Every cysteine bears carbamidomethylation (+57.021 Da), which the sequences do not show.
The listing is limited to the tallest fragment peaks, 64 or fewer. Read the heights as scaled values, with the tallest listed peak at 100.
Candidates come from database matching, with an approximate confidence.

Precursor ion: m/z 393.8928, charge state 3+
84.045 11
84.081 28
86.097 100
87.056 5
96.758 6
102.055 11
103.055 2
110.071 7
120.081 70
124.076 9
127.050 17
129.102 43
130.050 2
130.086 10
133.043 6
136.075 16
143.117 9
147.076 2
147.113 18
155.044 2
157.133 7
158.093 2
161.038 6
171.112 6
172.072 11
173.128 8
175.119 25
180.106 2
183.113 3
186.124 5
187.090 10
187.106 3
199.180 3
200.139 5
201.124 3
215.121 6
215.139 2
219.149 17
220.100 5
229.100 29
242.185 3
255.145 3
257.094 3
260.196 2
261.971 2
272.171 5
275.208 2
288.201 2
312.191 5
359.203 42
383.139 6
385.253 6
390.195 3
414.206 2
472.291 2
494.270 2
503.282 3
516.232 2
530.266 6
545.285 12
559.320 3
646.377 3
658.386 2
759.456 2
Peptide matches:
#1 FVSSLEELKK, 90%
Calculated monoisotopic mass: 1178.6547 Da
Matched intensity: 48%
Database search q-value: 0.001
Protein match: inorganic diphosphatase (TRIADDRAFT_60259, B3S7R0)
Location: 1280-1289
Observed mass: 1178.657 Da
Stretches of unproven order: F1-S4, E6-L8
What each peak is: 147.113 [y1]; 275.208 [y2]; 646.377 [y5]; 759.456 [y6]; 129.102 [y1-18]; 130.086 [y1-17]; 219.149 [a2]; 84.045 [immonium E-18]; 84.081 [immonium K-17]; 86.097 [immonium L/I]; 102.055 [immonium E]; 120.081 [immonium F]

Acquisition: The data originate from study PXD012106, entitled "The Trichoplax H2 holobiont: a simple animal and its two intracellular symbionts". The material is from Trichoplax sp. H2. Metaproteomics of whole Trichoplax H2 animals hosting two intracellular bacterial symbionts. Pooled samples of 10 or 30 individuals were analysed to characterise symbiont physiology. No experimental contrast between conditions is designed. Conditions of this sample: material: whole animals. Proteins were subjected to digestion with trypsin. Recorded with HCD fragmentation (instrument: Q Exactive).